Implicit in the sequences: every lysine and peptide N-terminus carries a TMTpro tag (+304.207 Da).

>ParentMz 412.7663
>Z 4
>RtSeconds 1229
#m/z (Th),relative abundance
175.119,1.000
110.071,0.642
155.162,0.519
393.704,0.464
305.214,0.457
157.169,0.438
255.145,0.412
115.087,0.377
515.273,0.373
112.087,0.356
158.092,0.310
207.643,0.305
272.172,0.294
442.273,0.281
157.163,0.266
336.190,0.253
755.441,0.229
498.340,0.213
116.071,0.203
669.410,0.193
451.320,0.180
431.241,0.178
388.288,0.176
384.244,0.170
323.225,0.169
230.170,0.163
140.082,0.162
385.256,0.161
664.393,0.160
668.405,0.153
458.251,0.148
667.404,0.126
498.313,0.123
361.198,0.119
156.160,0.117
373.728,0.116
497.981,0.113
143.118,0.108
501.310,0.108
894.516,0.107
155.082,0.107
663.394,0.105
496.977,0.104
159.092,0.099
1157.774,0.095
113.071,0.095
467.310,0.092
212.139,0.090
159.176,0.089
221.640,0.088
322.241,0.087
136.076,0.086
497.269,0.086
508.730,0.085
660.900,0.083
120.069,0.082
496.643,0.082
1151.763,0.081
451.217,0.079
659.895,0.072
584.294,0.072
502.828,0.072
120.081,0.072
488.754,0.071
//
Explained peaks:
175.119 y1+ +R
272.172 y2+ +P
385.256 y3+ +L
498.340 y4+ +I
755.441 y7+ +GAE
384.244 b5+++
158.092 y1-NH3+
255.145 y2-NH3+
894.516 y8-NH3+
467.310 b3-NH3++
502.828 b4-NH3++
112.087 Imm-R-NH3
305.214 intact tag
Candidates, best first:
  KRGAEILPR (high, 99%)
PTMs: only the fixed ones | Monoisotopic mass: 1647.0441 Da | Precursor mass error: -4.9 ppm | Matched intensity: 31% | Backbone bonds with an ion: 5 of 8 | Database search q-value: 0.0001 | Source protein: Unconventional myosin-VI (MYO6, Q9UM54) | Protein positions: 1248-1256 | Taxon: Homo sapiens

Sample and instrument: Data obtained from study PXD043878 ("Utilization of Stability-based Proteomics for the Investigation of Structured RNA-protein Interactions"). The sample is from Homo sapiens. Sample details: strain: LNCaP; material: nuclear lysate. The digestion used trypsin. The spectra come from Orbitrap Exploris 480, and fragmentation was by HCD.